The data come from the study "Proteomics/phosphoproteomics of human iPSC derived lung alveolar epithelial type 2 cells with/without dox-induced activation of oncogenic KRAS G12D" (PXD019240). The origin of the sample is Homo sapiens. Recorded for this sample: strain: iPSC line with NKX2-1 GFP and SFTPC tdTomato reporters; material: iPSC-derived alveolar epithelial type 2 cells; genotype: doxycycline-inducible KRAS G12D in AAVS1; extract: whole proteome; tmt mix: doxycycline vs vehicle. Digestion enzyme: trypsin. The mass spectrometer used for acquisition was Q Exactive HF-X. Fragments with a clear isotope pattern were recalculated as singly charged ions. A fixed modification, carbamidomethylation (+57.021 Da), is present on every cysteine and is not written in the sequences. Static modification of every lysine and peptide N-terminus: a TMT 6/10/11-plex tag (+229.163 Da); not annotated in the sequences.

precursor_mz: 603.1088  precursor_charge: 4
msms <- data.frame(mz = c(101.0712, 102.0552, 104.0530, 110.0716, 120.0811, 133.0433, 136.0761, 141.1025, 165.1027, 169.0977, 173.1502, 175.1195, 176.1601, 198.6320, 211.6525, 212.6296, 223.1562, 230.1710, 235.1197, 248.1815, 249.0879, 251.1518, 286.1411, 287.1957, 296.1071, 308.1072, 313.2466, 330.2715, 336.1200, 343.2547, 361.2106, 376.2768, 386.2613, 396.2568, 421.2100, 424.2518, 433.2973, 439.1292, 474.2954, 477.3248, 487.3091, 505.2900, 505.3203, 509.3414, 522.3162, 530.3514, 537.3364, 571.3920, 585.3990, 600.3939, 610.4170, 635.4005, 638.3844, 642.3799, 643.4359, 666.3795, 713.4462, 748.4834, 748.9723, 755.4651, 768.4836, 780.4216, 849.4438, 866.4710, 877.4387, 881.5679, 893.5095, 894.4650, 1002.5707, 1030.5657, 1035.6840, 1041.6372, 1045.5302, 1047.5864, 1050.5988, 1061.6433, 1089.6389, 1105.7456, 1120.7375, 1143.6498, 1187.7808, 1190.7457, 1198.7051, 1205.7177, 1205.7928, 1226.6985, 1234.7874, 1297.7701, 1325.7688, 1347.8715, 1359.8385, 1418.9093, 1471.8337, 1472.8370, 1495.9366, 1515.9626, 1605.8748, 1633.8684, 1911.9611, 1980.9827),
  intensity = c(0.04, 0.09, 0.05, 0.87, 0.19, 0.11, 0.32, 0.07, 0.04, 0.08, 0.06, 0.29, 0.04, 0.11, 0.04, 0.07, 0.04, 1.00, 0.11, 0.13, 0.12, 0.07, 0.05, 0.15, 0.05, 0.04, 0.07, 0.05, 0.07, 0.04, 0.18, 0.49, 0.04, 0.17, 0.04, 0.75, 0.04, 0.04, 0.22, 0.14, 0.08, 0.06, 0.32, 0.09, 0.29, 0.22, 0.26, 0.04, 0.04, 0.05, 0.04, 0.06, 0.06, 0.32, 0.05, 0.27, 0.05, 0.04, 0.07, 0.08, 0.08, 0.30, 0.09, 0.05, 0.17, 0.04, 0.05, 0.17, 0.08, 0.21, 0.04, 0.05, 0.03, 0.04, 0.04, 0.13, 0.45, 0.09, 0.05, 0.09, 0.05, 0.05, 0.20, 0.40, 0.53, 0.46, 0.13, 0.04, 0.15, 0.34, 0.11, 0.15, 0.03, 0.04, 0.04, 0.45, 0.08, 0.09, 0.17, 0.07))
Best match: GHLENNPALEKLLPHIR (99%)
PTMs: only the fixed ones; Theoretical neutral mass: 2408.4058 Da; Intensity explained: 44%; Bond coverage: 14 of 16; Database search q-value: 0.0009; Taxon: Homo sapiens; Measured neutral mass: 2408.406 Da
Peak annotations: 102.0552 (E immonium), 110.0716 (H immonium), 175.1195 (y1), 212.6296 (b2++), 230.1710 (cleaved tag), 287.1957 (b1), 396.2568 (a2), 424.2518 (b2), 505.2900 (y4-NH3), 509.3414 (a3), 522.3162 (y4), 537.3364 (b3), 600.3939 (LEK internal), 635.4005 (y5), 638.3844 (a4), 666.3795 (b4), 748.4834 (y6), 768.4836 (PALEK internal), 780.4216 (b5), 866.4710 (a6), 877.4387 (b6-NH3), 881.5679 (PALEKL internal), 894.4650 (b6), 1045.5302 (b8-NH3), 1105.7456 (y7), 1234.7874 (y8), 1347.8715 (y9), 1418.9093 (y10), 1515.9626 (y11)